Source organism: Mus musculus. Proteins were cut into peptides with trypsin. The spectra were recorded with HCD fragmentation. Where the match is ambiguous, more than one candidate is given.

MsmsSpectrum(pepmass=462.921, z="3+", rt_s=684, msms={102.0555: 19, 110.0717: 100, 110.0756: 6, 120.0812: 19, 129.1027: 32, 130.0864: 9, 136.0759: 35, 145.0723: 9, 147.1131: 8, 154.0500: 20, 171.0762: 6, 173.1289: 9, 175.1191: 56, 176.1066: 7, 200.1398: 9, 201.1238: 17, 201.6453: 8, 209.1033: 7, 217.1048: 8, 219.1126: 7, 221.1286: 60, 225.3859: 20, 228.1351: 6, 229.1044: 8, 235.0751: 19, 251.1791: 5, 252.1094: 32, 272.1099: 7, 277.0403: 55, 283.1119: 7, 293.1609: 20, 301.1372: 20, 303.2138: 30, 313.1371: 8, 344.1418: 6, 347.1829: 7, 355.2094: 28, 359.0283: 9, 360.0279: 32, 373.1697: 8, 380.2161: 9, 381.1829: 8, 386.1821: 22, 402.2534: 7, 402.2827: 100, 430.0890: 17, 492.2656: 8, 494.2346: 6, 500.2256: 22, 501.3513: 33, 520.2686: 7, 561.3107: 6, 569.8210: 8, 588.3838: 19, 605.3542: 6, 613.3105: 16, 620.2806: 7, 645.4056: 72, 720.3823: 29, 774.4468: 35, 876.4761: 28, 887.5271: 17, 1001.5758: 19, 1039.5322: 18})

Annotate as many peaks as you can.
110.0717 is immonium H, 402.2827 is y3, 645.4056 is y6, 221.1286 is a2, 175.1191 is y1, 774.4468 is y7, 501.3513 is y4, 252.1094 is internal HN, 303.2138 is y2, 500.2256 is b4, 386.1821 is b3, 588.3838 is y5, 1001.5758 is y9, 102.0555 is immonium E, 120.0812 is immonium F, 887.5271 is y8, 613.3105 is b5, 380.2161 is y10^3+, 200.1398 is internal NL-28, 373.1697 is internal EGSV, 569.8210 is y10^2+, 201.6453 is y3^2+, 494.2346 is internal HNLE, 228.1351 is internal NL, 561.3107 is y10-17^2+, 251.1791 is y4^2+

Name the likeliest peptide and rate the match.
TFHNLEGSVVKR - confident, 99%